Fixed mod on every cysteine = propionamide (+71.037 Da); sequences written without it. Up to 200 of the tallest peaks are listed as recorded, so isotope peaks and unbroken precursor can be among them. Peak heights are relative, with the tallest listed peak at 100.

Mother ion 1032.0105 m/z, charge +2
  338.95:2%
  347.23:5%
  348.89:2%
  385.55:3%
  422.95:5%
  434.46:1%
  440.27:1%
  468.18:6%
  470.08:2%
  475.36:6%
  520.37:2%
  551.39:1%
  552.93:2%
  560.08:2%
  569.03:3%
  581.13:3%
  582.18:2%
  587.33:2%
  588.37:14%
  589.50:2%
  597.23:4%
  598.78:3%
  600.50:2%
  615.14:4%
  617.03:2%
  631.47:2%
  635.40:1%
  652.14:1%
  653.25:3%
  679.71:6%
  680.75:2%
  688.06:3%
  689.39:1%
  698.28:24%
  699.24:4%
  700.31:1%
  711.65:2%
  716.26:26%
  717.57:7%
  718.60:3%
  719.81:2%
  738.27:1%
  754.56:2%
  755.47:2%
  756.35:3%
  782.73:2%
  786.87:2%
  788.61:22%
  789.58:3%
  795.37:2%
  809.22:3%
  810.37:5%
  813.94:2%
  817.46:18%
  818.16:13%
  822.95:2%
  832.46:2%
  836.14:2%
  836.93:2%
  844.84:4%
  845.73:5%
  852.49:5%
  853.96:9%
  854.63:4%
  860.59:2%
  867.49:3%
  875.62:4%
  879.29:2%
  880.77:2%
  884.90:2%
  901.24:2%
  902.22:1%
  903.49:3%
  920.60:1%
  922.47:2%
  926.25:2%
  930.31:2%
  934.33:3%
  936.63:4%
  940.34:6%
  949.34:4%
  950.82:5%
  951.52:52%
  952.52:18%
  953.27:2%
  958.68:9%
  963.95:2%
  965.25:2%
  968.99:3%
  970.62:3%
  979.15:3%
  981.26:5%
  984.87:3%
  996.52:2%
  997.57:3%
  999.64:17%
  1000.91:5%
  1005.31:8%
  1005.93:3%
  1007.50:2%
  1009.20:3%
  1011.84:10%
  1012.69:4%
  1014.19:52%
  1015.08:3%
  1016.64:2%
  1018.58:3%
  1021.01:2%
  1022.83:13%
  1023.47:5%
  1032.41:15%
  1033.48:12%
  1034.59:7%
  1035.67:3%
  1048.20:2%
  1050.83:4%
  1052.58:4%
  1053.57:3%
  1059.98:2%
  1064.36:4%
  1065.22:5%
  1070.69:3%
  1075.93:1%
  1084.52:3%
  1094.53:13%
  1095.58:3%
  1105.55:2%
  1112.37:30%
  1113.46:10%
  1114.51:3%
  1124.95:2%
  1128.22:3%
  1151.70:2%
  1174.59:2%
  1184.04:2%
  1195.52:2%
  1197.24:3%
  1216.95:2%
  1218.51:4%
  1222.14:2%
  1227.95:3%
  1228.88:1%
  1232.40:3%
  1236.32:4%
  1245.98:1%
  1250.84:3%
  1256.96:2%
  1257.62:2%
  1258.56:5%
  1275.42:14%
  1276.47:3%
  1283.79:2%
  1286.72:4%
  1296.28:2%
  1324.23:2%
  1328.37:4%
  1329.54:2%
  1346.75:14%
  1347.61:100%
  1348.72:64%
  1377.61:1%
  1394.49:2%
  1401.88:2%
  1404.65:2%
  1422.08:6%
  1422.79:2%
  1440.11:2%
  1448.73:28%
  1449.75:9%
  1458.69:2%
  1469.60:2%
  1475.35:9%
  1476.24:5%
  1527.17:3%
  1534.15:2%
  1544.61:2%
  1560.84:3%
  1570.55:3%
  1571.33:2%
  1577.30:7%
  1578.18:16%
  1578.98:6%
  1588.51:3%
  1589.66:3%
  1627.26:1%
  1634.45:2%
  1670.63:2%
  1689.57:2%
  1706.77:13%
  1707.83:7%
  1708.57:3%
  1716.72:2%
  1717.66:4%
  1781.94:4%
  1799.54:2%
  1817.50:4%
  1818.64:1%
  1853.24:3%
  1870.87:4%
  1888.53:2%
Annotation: 347.23 y3, 475.36 y4, 588.37 y5, 717.57 y6, 788.61 y7, 951.52 y8, 1347.61 y11, 1448.73 y12, 1706.77 y14, 853.96 y14++, 615.14 b6, 716.26 b7, 999.64 b9, 1112.37 b10, 1275.42 b11, 1346.75 b12, 958.68 y17-H2O++, 468.18 b5-H2O, 597.23 b6-H2O, 698.28 b7-H2O, 1094.53 b10-H2O, 1257.62 b11-H2O, 1870.87 b17-H2O, 587.33 a6, 1022.83 precursor-H2O++, 589.50 y5 isotope, 699.24 b7-H2O isotope, 718.60 y6 isotope, 952.52 y8 isotope, 1095.58 b10-H2O isotope, 1113.46 b10 isotope, 1276.47 b11 isotope, 1348.72 y11 isotope, 1449.75 y12 isotope, 1707.83 y14 isotope
Peptide: EGAVEETPWIYAELQTAR, 99%
PTMs: none; Theoretical neutral mass: 2062.0007 Da; Explained intensity: 49%; Backbone bonds with an ion: 10 of 17; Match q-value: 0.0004; Source protein: TIR domain-containing protein (CPZ25_019555, A0A4P9CCJ3); Location: 146-163; Measured neutral mass: 2062.006 Da

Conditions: The sample is from Eubacterium maltosivorans. Conditions of this sample: material: cells; time: late exponential phase. Protease used: trypsin. Note that the data were acquired on LTQ Orbitrap with CID fragmentation. Low-resolution MS/MS; allow 0.5 m/z on fragment masses.